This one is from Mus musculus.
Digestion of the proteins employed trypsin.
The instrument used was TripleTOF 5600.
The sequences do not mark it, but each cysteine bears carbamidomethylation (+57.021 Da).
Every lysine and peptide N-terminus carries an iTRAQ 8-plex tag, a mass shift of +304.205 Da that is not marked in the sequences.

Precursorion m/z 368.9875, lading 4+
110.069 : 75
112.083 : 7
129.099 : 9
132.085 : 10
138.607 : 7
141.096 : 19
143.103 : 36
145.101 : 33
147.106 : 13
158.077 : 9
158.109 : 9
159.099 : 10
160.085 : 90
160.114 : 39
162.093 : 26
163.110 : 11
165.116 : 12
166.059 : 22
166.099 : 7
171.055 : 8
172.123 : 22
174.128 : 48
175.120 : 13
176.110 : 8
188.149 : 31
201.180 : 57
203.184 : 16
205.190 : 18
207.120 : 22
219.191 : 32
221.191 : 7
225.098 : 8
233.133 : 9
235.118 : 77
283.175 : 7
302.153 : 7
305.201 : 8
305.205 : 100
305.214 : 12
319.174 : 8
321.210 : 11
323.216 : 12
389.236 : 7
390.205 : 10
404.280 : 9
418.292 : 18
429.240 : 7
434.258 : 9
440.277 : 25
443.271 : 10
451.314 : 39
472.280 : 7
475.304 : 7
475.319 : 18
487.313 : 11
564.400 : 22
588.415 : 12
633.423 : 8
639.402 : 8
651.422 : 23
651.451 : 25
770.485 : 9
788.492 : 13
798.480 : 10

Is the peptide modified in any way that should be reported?
No reportable modification.

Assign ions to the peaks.
110.069 = imm. H; 451.314 = y1; 651.422 = y3; 564.400 = y2; 475.319 = b2; 418.292 = b1; 788.492 = y4; 443.271 = y5^2; 770.485 = y4-18; 633.423 = y3-18

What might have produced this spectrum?
IGLPHSIK (0.99)

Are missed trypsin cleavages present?
No, none.

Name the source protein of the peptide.
RNA-binding protein 39 (Rbm39, Q8VH51), residues 112 to 119.

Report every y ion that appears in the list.
y1, y2, y3, y4 and y5.

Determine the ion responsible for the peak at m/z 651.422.
The annotation at m/z 651.422 is y3, which stands for the last 3 residues (SIK), charge 1+.